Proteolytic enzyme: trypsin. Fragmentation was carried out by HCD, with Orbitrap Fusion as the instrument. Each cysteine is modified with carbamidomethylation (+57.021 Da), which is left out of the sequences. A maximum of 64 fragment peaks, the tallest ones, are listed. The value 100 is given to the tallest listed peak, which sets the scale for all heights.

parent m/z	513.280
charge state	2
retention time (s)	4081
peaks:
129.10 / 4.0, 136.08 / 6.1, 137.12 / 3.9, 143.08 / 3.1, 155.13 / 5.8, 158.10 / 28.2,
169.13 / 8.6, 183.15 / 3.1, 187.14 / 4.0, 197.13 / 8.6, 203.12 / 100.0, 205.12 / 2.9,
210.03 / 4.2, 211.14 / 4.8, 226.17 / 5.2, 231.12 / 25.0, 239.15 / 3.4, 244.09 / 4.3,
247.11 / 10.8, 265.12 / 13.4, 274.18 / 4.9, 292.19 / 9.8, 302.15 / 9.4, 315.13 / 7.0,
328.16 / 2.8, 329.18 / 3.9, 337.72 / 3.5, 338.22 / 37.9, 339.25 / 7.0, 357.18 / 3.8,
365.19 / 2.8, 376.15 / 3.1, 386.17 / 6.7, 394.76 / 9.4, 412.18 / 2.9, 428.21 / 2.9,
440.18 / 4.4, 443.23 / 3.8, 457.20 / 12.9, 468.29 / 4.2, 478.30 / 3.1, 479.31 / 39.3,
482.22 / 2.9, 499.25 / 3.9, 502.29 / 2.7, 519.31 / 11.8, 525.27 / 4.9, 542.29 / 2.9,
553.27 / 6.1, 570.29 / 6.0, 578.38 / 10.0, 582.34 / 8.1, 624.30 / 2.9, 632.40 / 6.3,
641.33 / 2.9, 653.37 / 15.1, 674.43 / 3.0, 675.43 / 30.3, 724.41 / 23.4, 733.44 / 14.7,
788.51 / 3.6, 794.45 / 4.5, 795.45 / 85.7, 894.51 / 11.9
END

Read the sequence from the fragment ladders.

The uncharged mass of the precursor at m/z 513.280 (2+) is 1024.545 Da.

Beginning at water plus a proton (19.018), read the y ions from the C-terminus:
y1 155.13: +136.11 = K(+8.01)
y2 226.17: +71.04 = A
y3 339.25: +113.08 = L/I
y4 468.29: +129.04 = E
y5 582.34: +114.05 = N
y6 653.37: +71.03 = A
y7 724.41: +71.04 = A
y8 795.45: +71.04 = A
y9 894.51: +99.06 = V
MH+ minus the last y ion: 131.04 = M

b series read N-terminus first; origin at a proton (1.007):
b2 231.12: +230.11 = a gap that may be M + V (this step gives no order)
b3 302.15: +71.03 = A

Result: MVAAANEIAK[+8.0142], 1024.547 Da (calculated). These steps cannot tell L from I.

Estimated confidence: near certain
Peak identities: 203.12 = a2, 795.45 = y8, 231.12 = b2, 724.41 = y7, 653.37 = y6, 894.51 = y9, 302.15 = b3, 582.34 = y5, 339.25 = y3, 315.13 = internal ANE, 386.17 = internal AANE, 155.13 = y1, 226.17 = y2, 244.09 = internal NE, 468.29 = y4, 137.12 = y1-H2O, 357.18 = internal NEI, 143.08 = internal AA, 428.21 = internal ANEI, 328.16 = internal AAAN